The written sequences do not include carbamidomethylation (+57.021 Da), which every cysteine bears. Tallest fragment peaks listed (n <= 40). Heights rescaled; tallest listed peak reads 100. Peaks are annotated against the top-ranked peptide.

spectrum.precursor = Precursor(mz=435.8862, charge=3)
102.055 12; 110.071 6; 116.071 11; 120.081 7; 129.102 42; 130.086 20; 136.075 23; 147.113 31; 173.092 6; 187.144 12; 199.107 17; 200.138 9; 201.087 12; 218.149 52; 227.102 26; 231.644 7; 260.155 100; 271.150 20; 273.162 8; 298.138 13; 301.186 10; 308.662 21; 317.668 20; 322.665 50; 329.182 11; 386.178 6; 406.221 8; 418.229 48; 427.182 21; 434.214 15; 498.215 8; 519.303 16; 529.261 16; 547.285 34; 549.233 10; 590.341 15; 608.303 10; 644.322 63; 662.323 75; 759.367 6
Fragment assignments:
- y1+, 147.11
- y2+, 218.15
- y4+, 418.23
- y6+, 644.32
- y6++, 322.67
- b3+, 271.15
- b4+, 434.21
- b6+, 662.32
- y1-H2O+, 129.10
- y1-NH3+, 130.09
- y2-H2O+, 200.14
- y3-H2O+, 329.18
- y5-H2O+, 529.26
- a4+, 406.22
- internal-EA-CO, 173.09
- internal-PE-CO, 199.11
- internal-EA, 201.09
- internal-PE, 227.10
- internal-PEA, 298.14
- internal-PEAE, 427.18
- internal-PEAEA, 498.22
- E immonium, 102.06
- Y immonium, 136.08
Rank 1: GGRYLDPEAEAK (99%)
Modified residues: none
Calculated monoisotopic mass: 1304.6361 Da
Precursor mass error: +0.5 ppm
Share of listed intensity explained: 67%
Cleavages seen: 6 of 11
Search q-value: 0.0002
Neutral mass: 1304.637 Da

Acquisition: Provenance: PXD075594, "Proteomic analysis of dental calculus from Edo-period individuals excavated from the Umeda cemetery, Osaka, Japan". Recorded for this sample: organism: Homo sapiens; material: dental calculus (archaeological). The digest was prepared with trypsin. Peptides were fragmented with HCD and the spectra were recorded on Q Exactive Plus.